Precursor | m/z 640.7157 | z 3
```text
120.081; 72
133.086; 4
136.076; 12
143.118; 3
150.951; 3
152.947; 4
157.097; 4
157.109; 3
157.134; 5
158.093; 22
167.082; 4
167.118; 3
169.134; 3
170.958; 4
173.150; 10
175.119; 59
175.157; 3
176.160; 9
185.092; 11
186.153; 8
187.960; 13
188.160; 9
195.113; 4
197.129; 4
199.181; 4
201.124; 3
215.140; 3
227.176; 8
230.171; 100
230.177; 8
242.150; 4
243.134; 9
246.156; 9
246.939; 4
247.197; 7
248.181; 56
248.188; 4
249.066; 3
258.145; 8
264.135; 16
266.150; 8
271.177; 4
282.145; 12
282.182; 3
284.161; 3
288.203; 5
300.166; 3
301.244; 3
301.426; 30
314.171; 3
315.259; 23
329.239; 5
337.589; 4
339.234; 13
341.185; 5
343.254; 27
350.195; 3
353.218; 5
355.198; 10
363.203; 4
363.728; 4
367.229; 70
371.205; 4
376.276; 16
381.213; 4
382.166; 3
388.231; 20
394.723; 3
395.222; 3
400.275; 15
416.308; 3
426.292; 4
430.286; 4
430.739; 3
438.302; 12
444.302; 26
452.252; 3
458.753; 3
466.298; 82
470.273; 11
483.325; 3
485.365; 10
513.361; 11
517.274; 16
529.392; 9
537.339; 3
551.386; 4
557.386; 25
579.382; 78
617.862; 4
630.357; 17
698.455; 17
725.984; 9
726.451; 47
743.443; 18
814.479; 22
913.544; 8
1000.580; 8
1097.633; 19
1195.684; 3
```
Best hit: (+229.16)-HVLFPPSVALLEAAAR - confident, 99%
Modifications: a TMT 6/10/11-plex tag on the N-terminus
Chemical formula: C87[13C]4H147N22[15N]O22
Error: +3.0 ppm
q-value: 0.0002
Order not shown by the fragments: none
Peak annotations: 120.08 is imm(F), 157.10 is int(PS-CO), 157.11 is y(1)-H2O, 158.09 is y(1)-NH3, 167.08 is int(PS-H2O), 167.12 is int(PP-CO), 175.12 is y(1), 185.09 is int(PS), 195.11 is int(PP), 199.18 is int(LL-CO), 215.14 is int(LE-CO), 227.18 is int(LL), 230.17 is intact tag, 243.13 is int(LE), 246.16 is y(2), 258.15 is int(SVA), 264.14 is int(PPS-H2O), 266.15 is int(PSV-H2O), 282.15 is int(PPS), 284.16 is int(PSV), 300.17 is y(3)-NH3, 314.17 is int(LEA), 339.23 is a(1), 355.20 is int(PSVA), 363.73 is b(4)++, 367.23 is b(1), 371.21 is y(4)-NH3, 381.21 is int(PPSV), 388.23 is y(4), 438.30 is a(2), 452.25 is int(PPSVA), 466.30 is b(2), 517.27 is y(5), 551.39 is a(3), 579.38 is b(3), 630.36 is y(6), 698.46 is a(4), 726.45 is b(4), 743.44 is y(7), 814.48 is y(8), 913.54 is y(9), 1000.58 is y(10), 1097.63 is y(11)

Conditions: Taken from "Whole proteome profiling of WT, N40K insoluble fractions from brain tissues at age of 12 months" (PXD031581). Material from Mus musculus was analysed. The proteins were cleaved with trypsin. Peptides were fragmented with HCD and the spectra were recorded on Q Exactive HF.